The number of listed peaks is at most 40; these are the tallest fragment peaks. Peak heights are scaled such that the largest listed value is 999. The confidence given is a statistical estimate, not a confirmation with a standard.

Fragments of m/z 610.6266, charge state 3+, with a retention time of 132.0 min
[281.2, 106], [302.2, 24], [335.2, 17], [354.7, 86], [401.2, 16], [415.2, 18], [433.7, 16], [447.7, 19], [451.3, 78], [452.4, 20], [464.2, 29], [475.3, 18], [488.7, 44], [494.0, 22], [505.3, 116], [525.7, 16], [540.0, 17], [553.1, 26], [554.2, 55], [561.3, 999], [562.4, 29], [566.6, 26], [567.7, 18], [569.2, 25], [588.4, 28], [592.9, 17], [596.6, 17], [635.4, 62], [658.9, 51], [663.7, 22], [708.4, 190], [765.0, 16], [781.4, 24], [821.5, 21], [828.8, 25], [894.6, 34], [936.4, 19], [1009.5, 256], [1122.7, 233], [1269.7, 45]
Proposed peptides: {"[Acetyl]-MQLTHQLDLFPEC[Carbamidomethyl]R": 0.99}
Modifications: acetylation on the N-terminus and carbamidomethylation on C13; Formula: C79H124N22O24S2; Mass error: -1.1 ppm; Cleavages seen: 9 of 13; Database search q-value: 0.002; Source protein: EKC/KEOPS complex subunit TPRKB (TPRKB, Q9Y3C4); Protein positions: 1-14; Residues the ladder does not order: M1-Q2, T4-Q6, C13-R14
Identified fragments: y_2 at 335.2; y_3 at 464.2; y_4 at 561.3; y_4^2 at 281.2; y_5 at 708.4; y_5^2 at 354.7; y_6 at 821.5; y_7 at 936.4; b_2 at 302.2; b_3 at 415.2; b_6 at 781.4; b_7 at 894.6; b_8 at 1009.5; b_8^2 at 505.3; b_9 at 1122.7; b_10 at 1269.7; y_4 iso1 at 562.4

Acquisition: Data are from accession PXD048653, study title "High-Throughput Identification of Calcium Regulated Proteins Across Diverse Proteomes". Sample organism: Homo sapiens. Proteome integral solubility alteration (PISA) thermal stability assays were used to find proteins whose thermostability changes with calcium, across human cell lysate, yeast lysate and mouse mitochondria. In these runs, HEK293T lysates treated with EGTA, calcium, magnesium or calcium plus magnesium were heated over a 42-62 °C gradient, and the soluble fractions were TMTpro-multiplexed and fractionated. The digestion used trypsin. Fragmentation was carried out by CID, with Orbitrap Eclipse as the instrument. Fragment masses are of low resolution, good to about 0.5 m/z.